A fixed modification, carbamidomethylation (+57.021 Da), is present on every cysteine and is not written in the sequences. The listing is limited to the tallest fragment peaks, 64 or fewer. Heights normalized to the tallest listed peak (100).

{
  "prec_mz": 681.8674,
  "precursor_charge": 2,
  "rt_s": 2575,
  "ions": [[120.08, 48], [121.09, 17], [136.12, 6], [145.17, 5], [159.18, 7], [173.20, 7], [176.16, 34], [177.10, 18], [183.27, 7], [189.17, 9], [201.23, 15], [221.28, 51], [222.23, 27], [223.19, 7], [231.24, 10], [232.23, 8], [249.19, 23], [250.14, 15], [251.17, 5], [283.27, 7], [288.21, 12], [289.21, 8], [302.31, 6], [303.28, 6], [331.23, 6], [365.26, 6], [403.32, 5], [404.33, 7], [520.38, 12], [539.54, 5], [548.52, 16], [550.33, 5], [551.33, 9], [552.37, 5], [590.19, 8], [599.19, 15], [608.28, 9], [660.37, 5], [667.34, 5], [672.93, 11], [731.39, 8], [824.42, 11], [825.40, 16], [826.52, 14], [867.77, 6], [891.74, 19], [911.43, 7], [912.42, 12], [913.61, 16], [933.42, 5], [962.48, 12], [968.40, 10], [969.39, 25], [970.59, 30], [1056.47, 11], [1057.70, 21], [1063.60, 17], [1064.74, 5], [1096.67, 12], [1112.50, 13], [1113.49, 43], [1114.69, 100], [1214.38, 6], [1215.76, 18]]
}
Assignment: EAVTACAVTSLIK
Certainty: strong, 90%
Modified residues: only the fixed ones
Monoisotopic mass: 1361.7225 Da
Error: -1.6 ppm
Intensity explained: 14%
Bond coverage: 6 of 12
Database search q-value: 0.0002
Species: Homo sapiens
Observed mass: 1361.720 Da
Interpreted peaks: 891.74 (y8), 1215.76 (y12-H2O), 1063.60 (y10), 201.23 (b2), 962.48 (y9), 672.93 (prec-H2O^2+), 731.39 (y7), 183.27 (b2-H2O), 173.20 (a2), 660.37 (y6), 1064.74 (y10 iso1)

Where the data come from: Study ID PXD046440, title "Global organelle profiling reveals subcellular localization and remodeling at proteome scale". Species in the dataset: Homo sapiens and Human coronavirus OC43. Sample conditions: strain: HEK293; material: cells. Peptides were produced with trypsin as the protease. Instrument: Orbitrap Fusion Lumos, HCD. Low-resolution MS/MS; allow 0.5 m/z on fragment masses.